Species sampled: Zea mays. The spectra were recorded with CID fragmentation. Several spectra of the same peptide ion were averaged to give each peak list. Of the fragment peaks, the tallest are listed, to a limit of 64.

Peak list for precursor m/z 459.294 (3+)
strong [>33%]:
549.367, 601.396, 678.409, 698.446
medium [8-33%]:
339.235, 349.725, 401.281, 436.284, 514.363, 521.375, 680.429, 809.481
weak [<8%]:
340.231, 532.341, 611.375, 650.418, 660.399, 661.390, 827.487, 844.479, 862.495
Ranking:
1) KPLPLEPSLLLR | 99%
Modifications: none; Theoretical neutral mass: 1374.8599 Da; Cleavages seen: 7 of 11
Explained peaks: 698.446 y6; 601.396 y5; 678.409 b6; 549.367 b5; 514.363 y4; 436.284 b4; 339.235 b3; 401.281 y3; 680.429 y6-H2O; 349.725 y6^2; 809.481 y7-H2O; 521.375 a5; 827.487 y7; 660.399 b6-H2O; 844.479 b8-H2O; 650.418 a6; 862.495 b8; 532.341 b5-NH3